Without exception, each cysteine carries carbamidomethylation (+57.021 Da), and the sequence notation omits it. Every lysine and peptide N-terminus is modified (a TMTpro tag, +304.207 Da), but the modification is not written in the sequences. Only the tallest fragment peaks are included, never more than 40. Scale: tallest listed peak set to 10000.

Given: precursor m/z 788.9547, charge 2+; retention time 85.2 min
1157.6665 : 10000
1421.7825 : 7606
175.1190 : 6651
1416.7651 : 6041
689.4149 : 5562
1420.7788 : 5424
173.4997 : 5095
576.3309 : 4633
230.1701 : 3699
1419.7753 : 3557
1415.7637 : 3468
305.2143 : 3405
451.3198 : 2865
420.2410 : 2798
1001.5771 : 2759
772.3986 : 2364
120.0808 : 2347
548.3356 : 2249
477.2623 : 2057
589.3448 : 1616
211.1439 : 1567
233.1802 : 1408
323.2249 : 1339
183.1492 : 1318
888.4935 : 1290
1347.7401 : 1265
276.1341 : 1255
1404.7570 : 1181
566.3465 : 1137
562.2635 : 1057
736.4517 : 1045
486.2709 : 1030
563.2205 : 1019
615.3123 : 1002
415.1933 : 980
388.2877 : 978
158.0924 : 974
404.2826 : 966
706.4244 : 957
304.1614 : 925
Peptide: DGVIVPIFQER
Confidence: 99%
Other possibilities: none close
Chemical formula: C66[13C]7H118N16[15N]2O20
Share of listed intensity explained: 53%
Bond coverage: 6 of 10
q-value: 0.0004
From protein: Tissue alpha-L-fucosidase (Fuca1, P17164)
Location: 340-350
Measured neutral mass: 1575.895 Da
Annotated peaks: 120.0808 (immonium F), 158.0924 (y1-NH3), 175.1190 (y1), 183.1492 (int. PI-CO), 211.1439 (int. PI), 276.1341 (int. FQ), 304.1614 (y2), 305.2143 (tag ion), 415.1933 (y3-NH3), 420.2410 (b1), 477.2623 (b2), 486.2709 (int. PIFQ), 548.3356 (a3), 562.2635 (y4-NH3), 576.3309 (b3), 615.3123 (int. PIFQE), 689.4149 (b4), 772.3986 (y6-NH3), 888.4935 (y7), 1001.5771 (y8), 1157.6665 (y10)

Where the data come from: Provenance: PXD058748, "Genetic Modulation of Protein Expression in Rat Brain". The biological material was derived from Rattus norvegicus. Conditions of this sample: material: whole brain. The digestion used trypsin. Spectra from Orbitrap Fusion, fragmentation method HCD.